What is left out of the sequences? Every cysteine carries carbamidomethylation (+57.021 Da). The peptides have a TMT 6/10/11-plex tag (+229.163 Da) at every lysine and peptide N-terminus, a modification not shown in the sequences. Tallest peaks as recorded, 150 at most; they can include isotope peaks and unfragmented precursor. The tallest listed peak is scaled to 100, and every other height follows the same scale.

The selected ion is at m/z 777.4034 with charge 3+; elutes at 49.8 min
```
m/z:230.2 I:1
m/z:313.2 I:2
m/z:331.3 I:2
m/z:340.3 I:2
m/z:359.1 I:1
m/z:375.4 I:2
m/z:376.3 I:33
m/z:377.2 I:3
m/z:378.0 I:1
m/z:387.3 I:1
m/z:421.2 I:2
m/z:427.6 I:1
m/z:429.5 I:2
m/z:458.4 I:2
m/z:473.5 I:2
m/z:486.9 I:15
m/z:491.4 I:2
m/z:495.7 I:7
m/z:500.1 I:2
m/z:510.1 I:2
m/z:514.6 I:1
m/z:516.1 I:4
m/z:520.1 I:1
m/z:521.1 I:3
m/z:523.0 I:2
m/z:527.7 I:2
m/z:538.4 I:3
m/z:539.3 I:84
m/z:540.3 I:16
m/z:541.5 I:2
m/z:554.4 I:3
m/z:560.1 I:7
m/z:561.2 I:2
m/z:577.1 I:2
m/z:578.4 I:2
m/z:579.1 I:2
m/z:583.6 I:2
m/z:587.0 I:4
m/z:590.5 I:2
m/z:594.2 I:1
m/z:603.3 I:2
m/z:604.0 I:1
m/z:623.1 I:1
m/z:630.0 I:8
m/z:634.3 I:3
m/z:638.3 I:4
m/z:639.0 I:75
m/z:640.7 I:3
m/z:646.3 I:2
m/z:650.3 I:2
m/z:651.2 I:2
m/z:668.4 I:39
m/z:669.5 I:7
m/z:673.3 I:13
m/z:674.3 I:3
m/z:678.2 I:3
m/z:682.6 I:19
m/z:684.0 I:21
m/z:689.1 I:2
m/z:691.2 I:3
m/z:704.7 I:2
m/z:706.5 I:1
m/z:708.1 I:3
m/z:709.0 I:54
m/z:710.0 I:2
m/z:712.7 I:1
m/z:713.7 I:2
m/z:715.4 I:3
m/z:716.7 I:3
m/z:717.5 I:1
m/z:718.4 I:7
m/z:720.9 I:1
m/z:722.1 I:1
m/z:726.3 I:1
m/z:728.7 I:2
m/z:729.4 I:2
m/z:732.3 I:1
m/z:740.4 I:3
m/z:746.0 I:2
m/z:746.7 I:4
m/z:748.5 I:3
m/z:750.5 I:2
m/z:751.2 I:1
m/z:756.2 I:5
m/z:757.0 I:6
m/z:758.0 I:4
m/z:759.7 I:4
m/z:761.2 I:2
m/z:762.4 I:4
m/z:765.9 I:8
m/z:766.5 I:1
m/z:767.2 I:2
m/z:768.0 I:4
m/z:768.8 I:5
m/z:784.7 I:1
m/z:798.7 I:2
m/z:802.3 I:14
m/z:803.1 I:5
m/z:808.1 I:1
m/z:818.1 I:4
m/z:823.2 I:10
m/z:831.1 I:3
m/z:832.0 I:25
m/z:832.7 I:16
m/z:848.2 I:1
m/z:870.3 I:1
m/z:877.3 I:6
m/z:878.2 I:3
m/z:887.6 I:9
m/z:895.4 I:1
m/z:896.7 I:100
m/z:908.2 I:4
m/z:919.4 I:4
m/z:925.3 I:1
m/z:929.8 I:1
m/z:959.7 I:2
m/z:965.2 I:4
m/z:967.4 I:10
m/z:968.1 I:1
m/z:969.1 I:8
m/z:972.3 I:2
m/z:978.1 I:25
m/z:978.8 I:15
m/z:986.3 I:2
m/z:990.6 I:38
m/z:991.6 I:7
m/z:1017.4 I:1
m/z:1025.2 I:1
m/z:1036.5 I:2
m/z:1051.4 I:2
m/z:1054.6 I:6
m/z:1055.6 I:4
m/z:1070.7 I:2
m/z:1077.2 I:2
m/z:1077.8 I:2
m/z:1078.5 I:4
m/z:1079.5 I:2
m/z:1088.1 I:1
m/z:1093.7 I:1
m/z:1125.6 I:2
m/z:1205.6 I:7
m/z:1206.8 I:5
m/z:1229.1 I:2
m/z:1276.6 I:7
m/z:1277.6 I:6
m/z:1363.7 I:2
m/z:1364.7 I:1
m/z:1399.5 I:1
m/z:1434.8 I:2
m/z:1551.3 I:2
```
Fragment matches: 376.3: y1 | 377.2: y1 iso1 | 539.3: y2 | 540.3: y2 iso1 | 630.0: b10-H2O 2+ | 639.0: b10 2+ | 668.4: y3 | 669.5: y3 iso1 | 673.3: b11-H2O 2+ | 682.6: b11 2+ | 709.0: b12-H2O 2+ | 823.2: b14-H2O 2+ | 832.0: b14 2+ | 877.3: b6 | 878.2: b6 iso1 | 887.6: b15-H2O 2+ | 896.7: b15 2+ or y5 | 967.4: y6 | 978.1: b16 2+ | 990.6: b7 | 991.6: b7 iso1 | 1054.6: y7 | 1055.6: y7 iso1 | 1205.6: b9 | 1206.8: b9 iso1 | 1276.6: b10 | 1277.6: b10 iso1
ID: TCSPTTLSQASADLEYK (99%)
Modifications: only the fixed ones
Elemental formula: C94[13C]8H166N22[15N]2O35S
Calculated mass: 2329.1877 Da
Precursor error: +0.3 ppm
Explained intensity: 63%
Bond coverage: 8 of 16
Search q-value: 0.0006
Protein match: E3 ubiquitin/ISG15 ligase TRIM25 (Trim25, Q61510)
Species: Mus musculus
Observed mass: 2329.188 Da

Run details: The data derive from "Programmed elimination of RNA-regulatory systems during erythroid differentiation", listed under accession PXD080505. Species in the dataset: Homo sapiens and Mus musculus. Sample details: material: sorted blood reticulocytes; method: TMT multiplexed, SPS-MS3 with FAIMS; fraction: BPRP fraction 01. The digestion used trypsin. Fragmentation by CID. Fragment masses are of low resolution, good to about 0.5 m/z.